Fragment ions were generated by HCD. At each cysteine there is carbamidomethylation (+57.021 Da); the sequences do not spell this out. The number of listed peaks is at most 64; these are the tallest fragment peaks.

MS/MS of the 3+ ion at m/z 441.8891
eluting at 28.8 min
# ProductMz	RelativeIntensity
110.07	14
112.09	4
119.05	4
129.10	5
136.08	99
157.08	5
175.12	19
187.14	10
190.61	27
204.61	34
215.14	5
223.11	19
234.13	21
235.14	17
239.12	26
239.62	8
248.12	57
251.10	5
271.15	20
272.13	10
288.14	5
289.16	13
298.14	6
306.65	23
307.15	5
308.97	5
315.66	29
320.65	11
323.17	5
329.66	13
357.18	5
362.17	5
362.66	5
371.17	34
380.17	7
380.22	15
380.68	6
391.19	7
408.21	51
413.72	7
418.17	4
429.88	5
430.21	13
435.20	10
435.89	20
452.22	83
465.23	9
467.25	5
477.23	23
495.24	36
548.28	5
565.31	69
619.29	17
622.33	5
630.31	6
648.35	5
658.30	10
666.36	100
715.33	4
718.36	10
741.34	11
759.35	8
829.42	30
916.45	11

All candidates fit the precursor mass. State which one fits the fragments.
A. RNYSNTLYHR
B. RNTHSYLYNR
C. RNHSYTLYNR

Answer C: RNHSYTLYNR. The counts of b and y ions that match are 2 for A, 7 for B and 15 for C.

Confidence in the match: 0.99
Labelled peaks:
110.07 imm(H)
112.09 imm(R-NH3)
136.08 imm(Y)
175.12 y1
187.14 int. TL-CO
204.61 b3++
215.14 int. TL
223.11 int. SY-CO
239.12 b4-H2O++
248.12 b4++
251.10 int. SY
271.15 b2
272.13 y2-NH3
289.16 y2
320.65 b5-H2O++
329.66 b5++
371.17 b6-H2O++
391.19 b3-NH3
408.21 b3
435.20 y3-NH3
435.89 parent-H2O+++
452.22 y3
465.23 int. SYTL
467.25 a4
477.23 b4-H2O
495.24 b4
548.28 y4-NH3
565.31 y4
630.31 a5
648.35 y5-H2O
658.30 b5
666.36 y5
741.34 b6-H2O
759.35 b6
829.42 y6
916.45 y7